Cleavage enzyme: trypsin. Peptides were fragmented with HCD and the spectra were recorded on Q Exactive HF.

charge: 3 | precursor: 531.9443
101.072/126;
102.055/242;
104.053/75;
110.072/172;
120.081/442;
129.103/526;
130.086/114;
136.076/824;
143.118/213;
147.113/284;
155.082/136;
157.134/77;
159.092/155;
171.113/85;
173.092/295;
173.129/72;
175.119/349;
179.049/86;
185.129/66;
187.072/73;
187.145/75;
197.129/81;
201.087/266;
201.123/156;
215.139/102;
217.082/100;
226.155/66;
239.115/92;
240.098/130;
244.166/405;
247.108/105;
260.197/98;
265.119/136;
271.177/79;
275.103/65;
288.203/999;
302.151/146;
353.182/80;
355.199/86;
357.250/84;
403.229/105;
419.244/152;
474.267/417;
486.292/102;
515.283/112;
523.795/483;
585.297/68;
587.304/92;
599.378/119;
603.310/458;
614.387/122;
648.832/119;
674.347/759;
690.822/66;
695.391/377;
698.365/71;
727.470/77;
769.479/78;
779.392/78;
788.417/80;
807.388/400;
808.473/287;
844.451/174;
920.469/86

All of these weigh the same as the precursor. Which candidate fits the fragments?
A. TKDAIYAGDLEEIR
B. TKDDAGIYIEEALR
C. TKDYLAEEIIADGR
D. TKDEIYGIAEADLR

Answer: D
Totals of matched b and y ions: 3 for A, 3 for B, 2 for C and 11 for D.

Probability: 99%
Assignments: 288.203 [y2], 136.076 [immonium Y], 674.347 [y6], 603.310 [y5], 474.267 [y4], 807.388 [b7], 175.119 [y1], 173.092 [b3 2+], 201.087 [AE internal], 102.055 [immonium E], 143.118 [GI-CO internal], 844.451 [y8], 403.229 [y3], 587.304 [b5], 920.469 [b8], 171.113 [GI internal], 271.177 [y2-NH3], 779.392 [a7], 157.134 [IA-CO internal], 187.072 [AD internal], 585.297 [y5-H2O], 185.129 [IA internal]